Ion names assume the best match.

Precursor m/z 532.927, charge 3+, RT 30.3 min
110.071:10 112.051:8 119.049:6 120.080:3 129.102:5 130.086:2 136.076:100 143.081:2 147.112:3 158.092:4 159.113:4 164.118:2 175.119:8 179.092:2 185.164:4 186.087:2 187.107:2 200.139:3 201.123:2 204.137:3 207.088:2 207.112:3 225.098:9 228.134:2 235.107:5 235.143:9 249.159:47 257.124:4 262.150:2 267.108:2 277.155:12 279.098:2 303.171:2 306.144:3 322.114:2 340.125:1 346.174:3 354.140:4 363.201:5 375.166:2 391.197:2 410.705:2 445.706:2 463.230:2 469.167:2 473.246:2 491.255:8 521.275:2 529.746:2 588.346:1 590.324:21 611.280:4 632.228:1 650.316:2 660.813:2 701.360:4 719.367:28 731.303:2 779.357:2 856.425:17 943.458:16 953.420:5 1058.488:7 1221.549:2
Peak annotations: 110.071 is imm. H, 136.076 is imm. Y, 158.092 is y1-NH3+, 175.119 is y1+, 200.139 is VQ-CO internal, 207.088 is SH-H2O internal, 225.098 is SH internal, 228.134 is VQ internal, 249.159 is a2+, 262.150 is y2+, 267.108 is HE internal, 277.155 is b2+, 279.098 is YD internal, 322.114 is DSH-H2O internal, 340.125 is DSH internal, 346.174 is y3-NH3+, 354.140 is SHE internal, 363.201 is y3+, 463.230 is y8-H2O++, 469.167 is DSHE internal, 473.246 is y4-H2O+, 491.255 is y4+, 521.275 is b4-H2O+, 529.746 is y9++, 590.324 is y5+, 611.280 is y10++, 660.813 is y11++, 701.360 is y6-H2O+, 719.367 is y6+, 856.425 is y7+, 943.458 is y8+, 1058.488 is y9+, 1221.549 is y10+
Proposed sequence: YLVYDSHEVQTSR, 99%
Mods: none
Chemical formula: C70H105N19O24
Theoretical neutral mass: 1595.7580 Da
Share of listed intensity explained: 78%
Protein: Glycosyl transferases group 1 family protein (BG04_3441, A0A0B6APW1)
Position in protein: 166-178

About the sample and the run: The sample comes from Priestia megaterium NBRC 15308 = ATCC 14581. The sample: strain: NBRC 15308 (ATCC 14581). The digest was prepared with trypsin. Mass spectrometer used: Q Exactive.